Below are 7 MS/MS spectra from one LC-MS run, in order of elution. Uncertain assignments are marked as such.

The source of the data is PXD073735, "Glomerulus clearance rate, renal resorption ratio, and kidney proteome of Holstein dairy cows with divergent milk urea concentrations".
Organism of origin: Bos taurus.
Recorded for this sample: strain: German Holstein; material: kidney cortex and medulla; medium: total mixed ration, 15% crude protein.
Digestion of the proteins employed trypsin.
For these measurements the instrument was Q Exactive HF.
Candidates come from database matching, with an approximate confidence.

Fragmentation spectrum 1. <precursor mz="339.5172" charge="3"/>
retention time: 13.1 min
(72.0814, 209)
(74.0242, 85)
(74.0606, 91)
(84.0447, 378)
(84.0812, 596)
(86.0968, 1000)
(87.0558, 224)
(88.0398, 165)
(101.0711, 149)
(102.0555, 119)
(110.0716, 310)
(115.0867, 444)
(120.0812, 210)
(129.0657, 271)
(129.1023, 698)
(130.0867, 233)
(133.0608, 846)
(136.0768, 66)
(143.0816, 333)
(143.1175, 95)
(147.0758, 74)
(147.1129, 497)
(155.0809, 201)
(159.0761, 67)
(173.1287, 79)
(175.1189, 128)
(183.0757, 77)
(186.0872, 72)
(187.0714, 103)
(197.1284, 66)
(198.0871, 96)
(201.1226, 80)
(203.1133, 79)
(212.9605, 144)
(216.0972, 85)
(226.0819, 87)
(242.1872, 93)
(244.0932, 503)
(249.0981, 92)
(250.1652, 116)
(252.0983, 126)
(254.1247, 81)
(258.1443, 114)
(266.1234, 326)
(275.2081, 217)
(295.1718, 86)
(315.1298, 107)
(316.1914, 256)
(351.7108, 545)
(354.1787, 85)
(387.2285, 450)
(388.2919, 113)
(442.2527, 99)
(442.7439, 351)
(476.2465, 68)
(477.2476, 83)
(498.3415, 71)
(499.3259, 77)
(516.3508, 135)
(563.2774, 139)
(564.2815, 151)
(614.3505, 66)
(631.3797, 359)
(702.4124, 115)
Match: N[Deamidated]QAADQIKK
Confidence: 0.80
Other candidates: NQ[Deamidated]AADQIKK, 0.20
Same sequence; the site is what is uncertain.
Labelled peaks under the best match:
(72.0814, 209) = unassigned
(74.0242, 85) = unassigned
(74.0606, 91) = y1 2+
(84.0447, 378) = immonium Q-NH3
(84.0812, 596) = immonium K-NH3
(86.0968, 1000) = immonium L/I
(87.0558, 224) = unassigned
(88.0398, 165) = a1
(101.0711, 149) = immonium Q
(102.0555, 119) = unassigned
(110.0716, 310) = unassigned
(115.0867, 444) = internal-AA-CO
(120.0812, 210) = unassigned
(129.0657, 271) = unassigned
(129.1023, 698) = y1-H2O
(130.0867, 233) = y1-NH3
(133.0608, 846) = unassigned
(136.0768, 66) = unassigned
(143.0816, 333) = internal-AA
(143.1175, 95) = unassigned
(147.0758, 74) = unassigned
(147.1129, 497) = y1
(155.0809, 201) = unassigned
(159.0761, 67) = internal-AD-CO
(173.1287, 79) = unassigned
(175.1189, 128) = unassigned
(183.0757, 77) = unassigned
(186.0872, 72) = unassigned
(187.0714, 103) = internal-AD
(197.1284, 66) = unassigned
(198.0871, 96) = unassigned
(201.1226, 80) = unassigned
(203.1133, 79) = unassigned
(212.9605, 144) = unassigned
(216.0972, 85) = a2
(226.0819, 87) = b2-H2O
(242.1872, 93) = internal-IK
(244.0932, 503) = b2
(249.0981, 92) = unassigned
(250.1652, 116) = y4-NH3 2+
(252.0983, 126) = unassigned
(254.1247, 81) = unassigned
(258.1443, 114) = unassigned
(266.1234, 326) = unassigned
(275.2081, 217) = y2
(295.1718, 86) = unassigned
(315.1298, 107) = b3
(316.1914, 256) = y5 2+
(351.7108, 545) = y6 2+
(354.1787, 85) = unassigned
(387.2285, 450) = y7 2+
(388.2919, 113) = y3
(442.2527, 99) = y8-H2O 2+
(442.7439, 351) = y8-NH3 2+
(476.2465, 68) = unassigned
(477.2476, 83) = unassigned
(498.3415, 71) = y4-H2O
(499.3259, 77) = y4-NH3
(516.3508, 135) = y4
(563.2774, 139) = unassigned
(564.2815, 151) = unassigned
(614.3505, 66) = y5-NH3
(631.3797, 359) = y5
(702.4124, 115) = y6

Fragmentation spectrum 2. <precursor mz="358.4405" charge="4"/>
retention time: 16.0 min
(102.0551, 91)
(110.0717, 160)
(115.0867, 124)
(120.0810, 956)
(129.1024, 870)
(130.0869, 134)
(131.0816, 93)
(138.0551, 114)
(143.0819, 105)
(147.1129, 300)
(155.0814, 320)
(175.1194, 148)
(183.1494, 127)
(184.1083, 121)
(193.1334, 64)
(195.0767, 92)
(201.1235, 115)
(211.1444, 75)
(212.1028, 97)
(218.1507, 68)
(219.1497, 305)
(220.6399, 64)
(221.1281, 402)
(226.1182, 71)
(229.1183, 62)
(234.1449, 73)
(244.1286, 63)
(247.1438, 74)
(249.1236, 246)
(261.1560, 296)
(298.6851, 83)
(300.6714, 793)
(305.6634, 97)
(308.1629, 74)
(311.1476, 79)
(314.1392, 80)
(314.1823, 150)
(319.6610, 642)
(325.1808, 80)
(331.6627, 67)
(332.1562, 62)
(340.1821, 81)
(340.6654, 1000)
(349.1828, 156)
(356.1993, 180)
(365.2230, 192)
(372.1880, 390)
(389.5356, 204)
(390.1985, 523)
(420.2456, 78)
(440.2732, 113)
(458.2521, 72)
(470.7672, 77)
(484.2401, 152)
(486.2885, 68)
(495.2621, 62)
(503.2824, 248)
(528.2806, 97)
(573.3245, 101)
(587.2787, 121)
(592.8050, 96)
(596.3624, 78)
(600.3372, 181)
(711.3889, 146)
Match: FVEDTKN[Deamidated]GVHRK
Confidence: 0.99
Other candidates: none close
Mods: deamidation on N7
Calculated monoisotopic mass: 1429.7314 Da
Matched intensity: 33%
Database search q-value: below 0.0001
Labelled peaks:
(102.0551, 91) = immonium E
(110.0717, 160) = immonium H
(115.0867, 124) = unassigned
(120.0810, 956) = immonium F
(129.1024, 870) = y1-H2O
(130.0869, 134) = y1-NH3
(131.0816, 93) = unassigned
(138.0551, 114) = unassigned
(143.0819, 105) = unassigned
(147.1129, 300) = y1
(155.0814, 320) = unassigned
(175.1194, 148) = unassigned
(183.1494, 127) = unassigned
(184.1083, 121) = unassigned
(193.1334, 64) = unassigned
(195.0767, 92) = unassigned
(201.1235, 115) = unassigned
(211.1444, 75) = unassigned
(212.1028, 97) = unassigned
(218.1507, 68) = unassigned
(219.1497, 305) = a2
(220.6399, 64) = y3 2+
(221.1281, 402) = unassigned
(226.1182, 71) = unassigned
(229.1183, 62) = unassigned
(234.1449, 73) = unassigned
(244.1286, 63) = unassigned
(247.1438, 74) = b2
(249.1236, 246) = unassigned
(261.1560, 296) = unassigned
(298.6851, 83) = y5 2+
(300.6714, 793) = unassigned
(305.6634, 97) = unassigned
(308.1629, 74) = unassigned
(311.1476, 79) = unassigned
(314.1392, 80) = unassigned
(314.1823, 150) = y8 3+
(319.6610, 642) = unassigned
(325.1808, 80) = unassigned
(331.6627, 67) = unassigned
(332.1562, 62) = unassigned
(340.1821, 81) = unassigned
(340.6654, 1000) = unassigned
(349.1828, 156) = unassigned
(356.1993, 180) = y6 2+
(365.2230, 192) = unassigned
(372.1880, 390) = unassigned
(389.5356, 204) = unassigned
(390.1985, 523) = unassigned
(420.2456, 78) = y7 2+
(440.2732, 113) = y3
(458.2521, 72) = unassigned
(470.7672, 77) = y8 2+
(484.2401, 152) = unassigned
(486.2885, 68) = unassigned
(495.2621, 62) = unassigned
(503.2824, 248) = unassigned
(528.2806, 97) = y9 2+
(573.3245, 101) = unassigned
(587.2787, 121) = unassigned
(592.8050, 96) = y10 2+
(596.3624, 78) = y5
(600.3372, 181) = unassigned
(711.3889, 146) = y6

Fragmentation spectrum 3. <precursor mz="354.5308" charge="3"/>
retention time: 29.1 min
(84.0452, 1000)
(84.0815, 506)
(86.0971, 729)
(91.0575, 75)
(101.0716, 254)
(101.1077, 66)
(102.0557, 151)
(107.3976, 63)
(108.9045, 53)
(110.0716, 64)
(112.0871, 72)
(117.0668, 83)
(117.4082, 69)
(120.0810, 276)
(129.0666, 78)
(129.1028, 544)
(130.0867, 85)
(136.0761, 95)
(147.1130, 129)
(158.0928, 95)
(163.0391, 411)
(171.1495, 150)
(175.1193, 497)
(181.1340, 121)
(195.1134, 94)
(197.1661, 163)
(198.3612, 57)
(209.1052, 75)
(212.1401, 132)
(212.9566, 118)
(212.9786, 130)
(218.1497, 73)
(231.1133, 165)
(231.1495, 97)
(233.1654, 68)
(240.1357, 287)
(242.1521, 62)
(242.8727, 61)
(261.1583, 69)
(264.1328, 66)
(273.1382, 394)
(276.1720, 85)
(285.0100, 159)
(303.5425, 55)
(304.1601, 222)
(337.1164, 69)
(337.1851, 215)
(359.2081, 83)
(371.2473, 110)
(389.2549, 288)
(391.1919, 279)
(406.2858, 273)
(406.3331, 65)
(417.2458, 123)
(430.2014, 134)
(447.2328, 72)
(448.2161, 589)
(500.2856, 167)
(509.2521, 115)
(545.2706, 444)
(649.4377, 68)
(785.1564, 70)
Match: KFLQPGSQ[Deamidated]R
Confidence: 0.99
Other candidates: none close
Mods: deamidation on Q8
Calculated monoisotopic mass: 1060.5665 Da
Matched intensity: 55%
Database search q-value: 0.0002
Labelled peaks:
(84.0452, 1000) = immonium Q-NH3
(84.0815, 506) = immonium K-NH3
(86.0971, 729) = immonium L/I
(91.0575, 75) = unassigned
(101.0716, 254) = immonium Q
(101.1077, 66) = a1
(102.0557, 151) = unassigned
(107.3976, 63) = unassigned
(108.9045, 53) = unassigned
(110.0716, 64) = unassigned
(112.0871, 72) = immonium R-NH3
(117.0668, 83) = unassigned
(117.4082, 69) = unassigned
(120.0810, 276) = immonium F
(129.0666, 78) = unassigned
(129.1028, 544) = unassigned
(130.0867, 85) = unassigned
(136.0761, 95) = unassigned
(147.1130, 129) = unassigned
(158.0928, 95) = y1-NH3
(163.0391, 411) = unassigned
(171.1495, 150) = unassigned
(175.1193, 497) = y1
(181.1340, 121) = unassigned
(195.1134, 94) = unassigned
(197.1661, 163) = unassigned
(198.3612, 57) = unassigned
(209.1052, 75) = unassigned
(212.1401, 132) = unassigned
(212.9566, 118) = unassigned
(212.9786, 130) = unassigned
(218.1497, 73) = unassigned
(231.1133, 165) = unassigned
(231.1495, 97) = unassigned
(233.1654, 68) = unassigned
(240.1357, 287) = unassigned
(242.1521, 62) = unassigned
(242.8727, 61) = unassigned
(261.1583, 69) = unassigned
(264.1328, 66) = y5-H2O 2+
(273.1382, 394) = y5 2+
(276.1720, 85) = b2
(285.0100, 159) = unassigned
(303.5425, 55) = unassigned
(304.1601, 222) = y2
(337.1164, 69) = unassigned
(337.1851, 215) = unassigned
(359.2081, 83) = unassigned
(371.2473, 110) = b3-H2O
(389.2549, 288) = b3
(391.1919, 279) = y3
(406.2858, 273) = unassigned
(406.3331, 65) = unassigned
(417.2458, 123) = unassigned
(430.2014, 134) = y4-H2O
(447.2328, 72) = unassigned
(448.2161, 589) = y4
(500.2856, 167) = b4-NH3
(509.2521, 115) = unassigned
(545.2706, 444) = y5
(649.4377, 68) = unassigned
(785.1564, 70) = unassigned

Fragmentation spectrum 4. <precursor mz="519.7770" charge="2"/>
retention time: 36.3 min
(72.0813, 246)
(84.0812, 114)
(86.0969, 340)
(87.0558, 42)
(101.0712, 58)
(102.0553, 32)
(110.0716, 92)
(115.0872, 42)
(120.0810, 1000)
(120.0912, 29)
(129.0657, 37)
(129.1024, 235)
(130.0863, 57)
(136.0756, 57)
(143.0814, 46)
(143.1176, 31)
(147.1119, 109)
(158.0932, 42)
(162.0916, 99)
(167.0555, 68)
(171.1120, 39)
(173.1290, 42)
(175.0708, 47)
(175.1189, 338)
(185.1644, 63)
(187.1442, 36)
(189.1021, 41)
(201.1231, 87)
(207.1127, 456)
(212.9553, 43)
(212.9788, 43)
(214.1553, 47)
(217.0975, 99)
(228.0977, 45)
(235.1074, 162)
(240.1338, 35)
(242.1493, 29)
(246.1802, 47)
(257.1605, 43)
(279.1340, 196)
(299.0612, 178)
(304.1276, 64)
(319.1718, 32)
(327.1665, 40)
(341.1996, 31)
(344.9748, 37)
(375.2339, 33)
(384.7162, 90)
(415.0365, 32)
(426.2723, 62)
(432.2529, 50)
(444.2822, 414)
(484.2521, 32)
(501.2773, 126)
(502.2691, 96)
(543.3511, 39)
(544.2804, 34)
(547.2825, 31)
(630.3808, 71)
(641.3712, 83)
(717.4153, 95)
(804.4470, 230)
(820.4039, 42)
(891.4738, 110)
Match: FSSSSVPTVK
Confidence: 0.99
Other candidates: none close
Mods: none
Calculated monoisotopic mass: 1037.5393 Da
Matched intensity: 56%
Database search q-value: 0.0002
Peptide ends: one end was not made by the enzyme
Labelled peaks:
(72.0813, 246) = immonium V
(84.0812, 114) = immonium K-NH3
(86.0969, 340) = unassigned
(87.0558, 42) = unassigned
(101.0712, 58) = unassigned
(102.0553, 32) = unassigned
(110.0716, 92) = unassigned
(115.0872, 42) = unassigned
(120.0810, 1000) = immonium F
(120.0912, 29) = unassigned
(129.0657, 37) = unassigned
(129.1024, 235) = y1-H2O
(130.0863, 57) = y1-NH3
(136.0756, 57) = unassigned
(143.0814, 46) = unassigned
(143.1176, 31) = unassigned
(147.1119, 109) = y1
(158.0932, 42) = unassigned
(162.0916, 99) = unassigned
(167.0555, 68) = unassigned
(171.1120, 39) = unassigned
(173.1290, 42) = internal-TV-CO
(175.0708, 47) = internal-SS
(175.1189, 338) = unassigned
(185.1644, 63) = unassigned
(187.1442, 36) = unassigned
(189.1021, 41) = unassigned
(201.1231, 87) = internal-TV
(207.1127, 456) = a2
(212.9553, 43) = unassigned
(212.9788, 43) = unassigned
(214.1553, 47) = unassigned
(217.0975, 99) = b2-H2O
(228.0977, 45) = unassigned
(235.1074, 162) = b2
(240.1338, 35) = unassigned
(242.1493, 29) = unassigned
(246.1802, 47) = y2
(257.1605, 43) = unassigned
(279.1340, 196) = unassigned
(299.0612, 178) = unassigned
(304.1276, 64) = b3-H2O
(319.1718, 32) = unassigned
(327.1665, 40) = unassigned
(341.1996, 31) = unassigned
(344.9748, 37) = unassigned
(375.2339, 33) = unassigned
(384.7162, 90) = unassigned
(415.0365, 32) = unassigned
(426.2723, 62) = y4-H2O
(432.2529, 50) = unassigned
(444.2822, 414) = y4
(484.2521, 32) = unassigned
(501.2773, 126) = unassigned
(502.2691, 96) = unassigned
(543.3511, 39) = y5
(544.2804, 34) = unassigned
(547.2825, 31) = unassigned
(630.3808, 71) = y6
(641.3712, 83) = unassigned
(717.4153, 95) = y7
(804.4470, 230) = y8
(820.4039, 42) = unassigned
(891.4738, 110) = y9

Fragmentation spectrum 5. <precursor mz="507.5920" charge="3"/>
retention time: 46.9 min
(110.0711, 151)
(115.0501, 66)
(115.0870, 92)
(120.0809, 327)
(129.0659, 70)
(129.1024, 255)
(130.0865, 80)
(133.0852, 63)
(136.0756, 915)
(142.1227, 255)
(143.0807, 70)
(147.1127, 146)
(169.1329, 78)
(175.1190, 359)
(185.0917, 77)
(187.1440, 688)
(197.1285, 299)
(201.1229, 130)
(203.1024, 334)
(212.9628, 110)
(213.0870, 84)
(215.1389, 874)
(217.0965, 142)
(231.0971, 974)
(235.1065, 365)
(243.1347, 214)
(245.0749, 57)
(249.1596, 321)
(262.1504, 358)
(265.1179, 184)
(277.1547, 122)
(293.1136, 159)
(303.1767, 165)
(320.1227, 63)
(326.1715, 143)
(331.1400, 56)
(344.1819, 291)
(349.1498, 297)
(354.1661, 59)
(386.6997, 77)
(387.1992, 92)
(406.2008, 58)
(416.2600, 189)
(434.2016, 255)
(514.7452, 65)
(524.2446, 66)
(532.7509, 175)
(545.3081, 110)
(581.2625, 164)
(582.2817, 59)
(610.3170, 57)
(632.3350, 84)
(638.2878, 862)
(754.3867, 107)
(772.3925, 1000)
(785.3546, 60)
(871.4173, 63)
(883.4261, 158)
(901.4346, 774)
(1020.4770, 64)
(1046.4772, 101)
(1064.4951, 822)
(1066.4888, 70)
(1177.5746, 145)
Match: ITEIYEGT[Dehydrated]SEIQR
Confidence: 0.85
Other candidates: something unlisted, 0.15
Mods: dehydration on T8
Calculated monoisotopic mass: 1519.7518 Da
Matched intensity: 66%
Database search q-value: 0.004
Labelled peaks:
(110.0711, 151) = unassigned
(115.0501, 66) = unassigned
(115.0870, 92) = unassigned
(120.0809, 327) = unassigned
(129.0659, 70) = unassigned
(129.1024, 255) = unassigned
(130.0865, 80) = unassigned
(133.0852, 63) = unassigned
(136.0756, 915) = immonium Y
(142.1227, 255) = unassigned
(143.0807, 70) = unassigned
(147.1127, 146) = unassigned
(169.1329, 78) = unassigned
(175.1190, 359) = y1
(185.0917, 77) = unassigned
(187.1440, 688) = a2
(197.1285, 299) = b2-H2O
(201.1229, 130) = unassigned
(203.1024, 334) = internal-TE-CO
(212.9628, 110) = unassigned
(213.0870, 84) = internal-TE-H2O
(215.1389, 874) = b2
(217.0965, 142) = unassigned
(231.0971, 974) = internal-TE
(235.1065, 365) = unassigned
(243.1347, 214) = internal-EI
(245.0749, 57) = unassigned
(249.1596, 321) = internal-IY-CO
(262.1504, 358) = unassigned
(265.1179, 184) = internal-YE-CO
(277.1547, 122) = internal-IY
(293.1136, 159) = internal-YE
(303.1767, 165) = y2
(320.1227, 63) = unassigned
(326.1715, 143) = b3-H2O
(331.1400, 56) = unassigned
(344.1819, 291) = b3
(349.1498, 297) = unassigned
(354.1661, 59) = unassigned
(386.6997, 77) = y7 2+
(387.1992, 92) = unassigned
(406.2008, 58) = unassigned
(416.2600, 189) = y3
(434.2016, 255) = unassigned
(514.7452, 65) = unassigned
(524.2446, 66) = y9-NH3 2+
(532.7509, 175) = y9 2+
(545.3081, 110) = y4
(581.2625, 164) = unassigned
(582.2817, 59) = unassigned
(610.3170, 57) = unassigned
(632.3350, 84) = y5
(638.2878, 862) = unassigned
(754.3867, 107) = y7-H2O
(772.3925, 1000) = y7
(785.3546, 60) = unassigned
(871.4173, 63) = b8-H2O
(883.4261, 158) = y8-H2O
(901.4346, 774) = y8
(1020.4770, 64) = unassigned
(1046.4772, 101) = y9-H2O
(1064.4951, 822) = y9
(1066.4888, 70) = unassigned
(1177.5746, 145) = y10

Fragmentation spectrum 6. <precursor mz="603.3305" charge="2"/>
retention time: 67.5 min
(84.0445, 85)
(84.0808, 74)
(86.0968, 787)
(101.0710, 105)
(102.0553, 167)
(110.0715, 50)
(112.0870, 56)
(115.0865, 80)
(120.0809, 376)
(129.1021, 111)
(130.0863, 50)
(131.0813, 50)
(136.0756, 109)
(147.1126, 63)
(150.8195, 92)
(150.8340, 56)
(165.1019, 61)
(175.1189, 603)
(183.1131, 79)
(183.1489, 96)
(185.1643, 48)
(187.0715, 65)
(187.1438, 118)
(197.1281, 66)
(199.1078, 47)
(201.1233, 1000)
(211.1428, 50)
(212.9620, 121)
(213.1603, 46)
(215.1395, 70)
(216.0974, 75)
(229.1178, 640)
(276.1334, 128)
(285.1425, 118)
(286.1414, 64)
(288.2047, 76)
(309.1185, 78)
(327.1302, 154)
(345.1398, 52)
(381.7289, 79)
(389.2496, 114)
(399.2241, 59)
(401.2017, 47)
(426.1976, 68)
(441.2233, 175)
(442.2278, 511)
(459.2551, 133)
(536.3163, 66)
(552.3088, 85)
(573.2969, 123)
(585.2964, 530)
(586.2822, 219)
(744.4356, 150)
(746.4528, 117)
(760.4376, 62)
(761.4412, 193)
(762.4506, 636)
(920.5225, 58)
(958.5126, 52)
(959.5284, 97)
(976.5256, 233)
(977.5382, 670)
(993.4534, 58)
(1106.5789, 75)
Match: VEGGTP[Oxidation]LFTLR
Confidence: 0.70
Other candidates: something unlisted, 0.30
Labelled peaks:
(84.0445, 85) = immonium E-H2O
(84.0808, 74) = unassigned
(86.0968, 787) = immonium L/I
(101.0710, 105) = unassigned
(102.0553, 167) = immonium E
(110.0715, 50) = unassigned
(112.0870, 56) = immonium R-NH3
(115.0865, 80) = unassigned
(120.0809, 376) = immonium F
(129.1021, 111) = unassigned
(130.0863, 50) = unassigned
(131.0813, 50) = unassigned
(136.0756, 109) = unassigned
(147.1126, 63) = unassigned
(150.8195, 92) = unassigned
(150.8340, 56) = unassigned
(165.1019, 61) = unassigned
(175.1189, 603) = y1
(183.1131, 79) = unassigned
(183.1489, 96) = unassigned
(185.1643, 48) = unassigned
(187.0715, 65) = internal-EG
(187.1438, 118) = internal-TL-CO
(197.1281, 66) = internal-TL-H2O
(199.1078, 47) = unassigned
(201.1233, 1000) = a2
(211.1428, 50) = unassigned
(212.9620, 121) = unassigned
(213.1603, 46) = unassigned
(215.1395, 70) = internal-TL
(216.0974, 75) = internal-GGT
(229.1178, 640) = b2
(276.1334, 128) = unassigned
(285.1425, 118) = unassigned
(286.1414, 64) = b3
(288.2047, 76) = y2
(309.1185, 78) = unassigned
(327.1302, 154) = unassigned
(345.1398, 52) = internal-EGGT
(381.7289, 79) = y6 2+
(389.2496, 114) = y3
(399.2241, 59) = unassigned
(401.2017, 47) = unassigned
(426.1976, 68) = b5-H2O
(441.2233, 175) = unassigned
(442.2278, 511) = unassigned
(459.2551, 133) = unassigned
(536.3163, 66) = y4
(552.3088, 85) = unassigned
(573.2969, 123) = unassigned
(585.2964, 530) = unassigned
(586.2822, 219) = unassigned
(744.4356, 150) = y6-H2O
(746.4528, 117) = unassigned
(760.4376, 62) = unassigned
(761.4412, 193) = unassigned
(762.4506, 636) = y6
(920.5225, 58) = y8
(958.5126, 52) = unassigned
(959.5284, 97) = y9-H2O
(976.5256, 233) = unassigned
(977.5382, 670) = y9
(993.4534, 58) = unassigned
(1106.5789, 75) = y10

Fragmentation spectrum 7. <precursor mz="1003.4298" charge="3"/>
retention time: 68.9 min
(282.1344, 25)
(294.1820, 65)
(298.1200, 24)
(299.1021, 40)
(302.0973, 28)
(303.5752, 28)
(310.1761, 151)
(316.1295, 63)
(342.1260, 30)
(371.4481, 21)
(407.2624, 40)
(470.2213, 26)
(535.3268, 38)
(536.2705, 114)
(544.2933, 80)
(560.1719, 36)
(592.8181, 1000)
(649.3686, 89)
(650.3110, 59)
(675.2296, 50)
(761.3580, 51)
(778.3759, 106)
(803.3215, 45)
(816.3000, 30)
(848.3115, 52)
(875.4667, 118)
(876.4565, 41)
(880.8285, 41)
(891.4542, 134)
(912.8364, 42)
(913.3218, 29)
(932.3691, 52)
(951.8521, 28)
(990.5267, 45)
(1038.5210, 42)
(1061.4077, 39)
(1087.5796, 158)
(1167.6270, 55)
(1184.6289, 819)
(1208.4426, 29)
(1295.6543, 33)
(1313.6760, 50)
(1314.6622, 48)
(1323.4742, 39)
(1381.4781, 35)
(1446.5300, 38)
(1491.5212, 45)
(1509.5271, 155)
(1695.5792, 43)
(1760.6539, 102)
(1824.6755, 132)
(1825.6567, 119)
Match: KPEDW[Dioxidation]DEEM[Oxidation]DGEWEPPVIQNPEYK
Confidence: 0.85
Other candidates: something unlisted, 0.15
Mods: dioxidation on W5 and oxidation on M9
Calculated monoisotopic mass: 3007.2706 Da
Matched intensity: 83%
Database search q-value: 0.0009
Labelled peaks:
(282.1344, 25) = unassigned
(294.1820, 65) = internal-PPV
(298.1200, 24) = internal-EW-H2O
(299.1021, 40) = unassigned
(302.0973, 28) = internal-DGE
(303.5752, 28) = unassigned
(310.1761, 151) = y2
(316.1295, 63) = internal-EW
(342.1260, 30) = unassigned
(371.4481, 21) = unassigned
(407.2624, 40) = internal-PPVI
(470.2213, 26) = b4
(535.3268, 38) = internal-PPVIQ
(536.2705, 114) = y4
(544.2933, 80) = y9 2+
(560.1719, 36) = unassigned
(592.8181, 1000) = y10 2+
(649.3686, 89) = internal-PPVIQN
(650.3110, 59) = y5
(675.2296, 50) = internal-PEDW[Dioxidation]D
(761.3580, 51) = y6-NH3
(778.3759, 106) = y6
(803.3215, 45) = b6
(816.3000, 30) = unassigned
(848.3115, 52) = b13 2+
(875.4667, 118) = unassigned
(876.4565, 41) = unassigned
(880.8285, 41) = unassigned
(891.4542, 134) = y7
(912.8364, 42) = b14 2+
(913.3218, 29) = unassigned
(932.3691, 52) = b7
(951.8521, 28) = unassigned
(990.5267, 45) = y8
(1038.5210, 42) = unassigned
(1061.4077, 39) = b8
(1087.5796, 158) = y9
(1167.6270, 55) = y10-NH3
(1184.6289, 819) = y10
(1208.4426, 29) = b9
(1295.6543, 33) = y11-H2O
(1313.6760, 50) = y11
(1314.6622, 48) = unassigned
(1323.4742, 39) = b10
(1381.4781, 35) = unassigned
(1446.5300, 38) = unassigned
(1491.5212, 45) = b12-H2O
(1509.5271, 155) = b12
(1695.5792, 43) = unassigned
(1760.6539, 102) = b14-CH4SO
(1824.6755, 132) = b14
(1825.6567, 119) = unassigned